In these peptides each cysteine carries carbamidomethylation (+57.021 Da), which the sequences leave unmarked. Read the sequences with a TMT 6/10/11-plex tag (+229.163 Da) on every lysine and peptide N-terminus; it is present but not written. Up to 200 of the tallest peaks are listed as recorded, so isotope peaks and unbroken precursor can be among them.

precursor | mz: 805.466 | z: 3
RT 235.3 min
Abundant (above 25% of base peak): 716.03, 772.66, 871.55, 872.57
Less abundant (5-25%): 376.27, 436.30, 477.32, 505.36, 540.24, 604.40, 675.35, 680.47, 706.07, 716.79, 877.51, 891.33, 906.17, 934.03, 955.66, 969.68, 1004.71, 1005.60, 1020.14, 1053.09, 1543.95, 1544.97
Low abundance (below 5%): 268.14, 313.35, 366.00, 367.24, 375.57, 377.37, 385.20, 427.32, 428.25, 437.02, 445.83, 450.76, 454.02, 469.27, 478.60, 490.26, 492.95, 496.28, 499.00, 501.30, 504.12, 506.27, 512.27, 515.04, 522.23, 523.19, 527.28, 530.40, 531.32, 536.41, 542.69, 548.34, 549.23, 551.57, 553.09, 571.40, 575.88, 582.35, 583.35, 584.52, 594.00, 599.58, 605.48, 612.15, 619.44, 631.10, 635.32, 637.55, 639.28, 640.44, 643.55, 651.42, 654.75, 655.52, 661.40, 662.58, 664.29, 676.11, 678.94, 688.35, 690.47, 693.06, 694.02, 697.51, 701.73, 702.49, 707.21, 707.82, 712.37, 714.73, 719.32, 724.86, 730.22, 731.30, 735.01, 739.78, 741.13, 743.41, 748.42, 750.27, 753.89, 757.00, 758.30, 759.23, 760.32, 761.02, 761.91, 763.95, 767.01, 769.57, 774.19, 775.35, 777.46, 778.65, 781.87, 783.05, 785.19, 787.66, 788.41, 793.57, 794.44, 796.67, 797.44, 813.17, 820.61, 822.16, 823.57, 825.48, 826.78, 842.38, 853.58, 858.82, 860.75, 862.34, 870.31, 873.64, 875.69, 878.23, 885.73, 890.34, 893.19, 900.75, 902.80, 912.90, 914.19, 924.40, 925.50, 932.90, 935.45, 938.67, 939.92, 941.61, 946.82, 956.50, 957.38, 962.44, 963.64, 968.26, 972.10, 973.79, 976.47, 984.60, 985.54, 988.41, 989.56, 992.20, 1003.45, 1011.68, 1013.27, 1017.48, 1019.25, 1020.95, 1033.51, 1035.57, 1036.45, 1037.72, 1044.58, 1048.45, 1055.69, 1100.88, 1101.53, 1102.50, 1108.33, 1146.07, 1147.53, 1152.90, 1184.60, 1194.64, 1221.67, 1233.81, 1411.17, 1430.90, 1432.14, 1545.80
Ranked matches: {"SSFLLNLPEEAIPVAVEK": "very high, 99%"}
Modified residues: only the fixed ones
Molecular formula: C106[13C]8H186N22[15N]2O32
Bonds covered: 10 of 17
Order taken from the database: S1-L5, P8-E10, P13-V14
Explained peaks: 772.66 b12++, 871.55 y6+, 716.03 b11++, 872.57 y6+ M+1, 436.30 y6++, 1543.95 b12+, 680.47 b10++, 604.40 y3+, 505.36 y2+, 955.66 b16++, 1004.71 b7+, 675.35 y4+, 1544.97 b12+ M+1, 906.17 b15++, 1005.60 b7+ M+1, 1020.14 b17++, 891.33 b6+, 706.07 y11++, 1430.90 b11+, 777.46 b5+, 984.60 y7+, 492.95 y7++, 506.27 y2+ M+1, 605.48 y3+ M+1, 985.54 y7+ M+1

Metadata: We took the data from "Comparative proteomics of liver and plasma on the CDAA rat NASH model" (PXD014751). The sample was obtained from Rattus norvegicus. Recorded for this sample: strain: Han Wistar (RjHan:WI); time: 12 weeks on diet; diet: CDAA and CSAA animals mixed in one TMT plex. Protease for the digest: trypsin. Acquisition details: instrument Orbitrap Fusion Lumos, fragmentation CID. Fragment tolerance: 0.5 m/z.